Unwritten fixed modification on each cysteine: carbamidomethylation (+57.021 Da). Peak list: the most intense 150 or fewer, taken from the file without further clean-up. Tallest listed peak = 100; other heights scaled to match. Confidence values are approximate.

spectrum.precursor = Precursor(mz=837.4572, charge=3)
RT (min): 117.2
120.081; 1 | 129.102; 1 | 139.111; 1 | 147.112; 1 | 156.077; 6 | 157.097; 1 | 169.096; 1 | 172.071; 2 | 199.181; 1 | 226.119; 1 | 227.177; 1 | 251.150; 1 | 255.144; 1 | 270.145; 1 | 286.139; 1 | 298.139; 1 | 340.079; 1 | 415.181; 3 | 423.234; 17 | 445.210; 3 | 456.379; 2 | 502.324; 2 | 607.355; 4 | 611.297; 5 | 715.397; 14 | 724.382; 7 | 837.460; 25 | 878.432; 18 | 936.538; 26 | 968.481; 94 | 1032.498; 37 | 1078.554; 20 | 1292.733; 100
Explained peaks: y1 = 156.077; y2 = 255.144; y4 = 423.234; y9 = 968.481; b2 = 227.177; b5 = 611.297; b6 = 724.382; b8 = 936.538; b12 = 1292.733; b13++ = 715.397; a2 = 199.181; p+++ = 837.460; internal PA = 169.096; internal HL = 251.150; internal TPA = 270.145; internal PAE = 298.139; internal PAEF = 445.210; imm F = 120.081
Rank 1: LLSHCLLVTLAAHLPAEFTPAVH [highly likely, 90%]
PTMs: only the fixed ones
Calculated mass: 2509.3515 Da
Bond coverage: 10 of 22
Source protein: Hemoglobin subunit alpha (HBA1, P69905)
Organism: Homo sapiens
Neutral mass: 2509.350 Da
Stretches of unproven order: S3-C5, L7-V8, T9-A12, P15-T19, P20-A21

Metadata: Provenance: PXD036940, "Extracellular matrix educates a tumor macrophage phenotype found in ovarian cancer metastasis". The specimen is from Homo sapiens. Experimental condition: clinical group: ovarian cancer metastasis; extract: ECM enrichment, urea solubilization, trypsin digest. The digesting enzyme was trypsin. Mass spectrometer used: Q Exactive.